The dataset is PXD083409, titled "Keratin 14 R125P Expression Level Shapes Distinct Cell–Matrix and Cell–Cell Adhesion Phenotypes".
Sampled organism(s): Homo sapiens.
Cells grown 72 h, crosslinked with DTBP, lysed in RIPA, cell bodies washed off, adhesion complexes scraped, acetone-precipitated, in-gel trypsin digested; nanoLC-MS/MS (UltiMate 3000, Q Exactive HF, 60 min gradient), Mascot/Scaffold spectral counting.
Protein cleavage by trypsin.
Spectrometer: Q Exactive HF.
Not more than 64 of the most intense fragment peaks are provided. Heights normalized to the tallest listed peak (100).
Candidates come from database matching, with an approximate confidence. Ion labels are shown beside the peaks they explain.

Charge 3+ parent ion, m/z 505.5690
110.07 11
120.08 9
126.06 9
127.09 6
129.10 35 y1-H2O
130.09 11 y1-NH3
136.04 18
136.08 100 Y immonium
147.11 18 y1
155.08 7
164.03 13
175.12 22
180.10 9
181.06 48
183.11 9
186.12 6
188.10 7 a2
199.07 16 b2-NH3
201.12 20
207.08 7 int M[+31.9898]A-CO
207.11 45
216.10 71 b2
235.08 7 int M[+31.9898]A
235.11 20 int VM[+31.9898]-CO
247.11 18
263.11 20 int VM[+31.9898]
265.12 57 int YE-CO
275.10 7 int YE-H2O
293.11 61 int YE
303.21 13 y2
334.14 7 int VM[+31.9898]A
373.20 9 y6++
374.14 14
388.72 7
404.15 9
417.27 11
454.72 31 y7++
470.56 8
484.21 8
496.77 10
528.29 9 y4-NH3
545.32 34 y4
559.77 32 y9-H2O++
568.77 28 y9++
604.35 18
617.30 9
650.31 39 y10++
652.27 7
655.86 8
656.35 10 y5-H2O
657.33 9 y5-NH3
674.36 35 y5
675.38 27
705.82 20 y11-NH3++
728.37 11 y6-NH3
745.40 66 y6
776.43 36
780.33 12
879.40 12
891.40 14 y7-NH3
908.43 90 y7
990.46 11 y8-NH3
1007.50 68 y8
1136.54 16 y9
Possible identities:
1. SQYEVM[+31.9898]AEQNRK (confidence 90%)
Mods: dioxidation on M6
Monoisotopic mass: 1513.6831 Da
Explained intensity: 69%
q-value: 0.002
Protein: Keratin, type I cytoskeletal 19 (KRT19, P08727)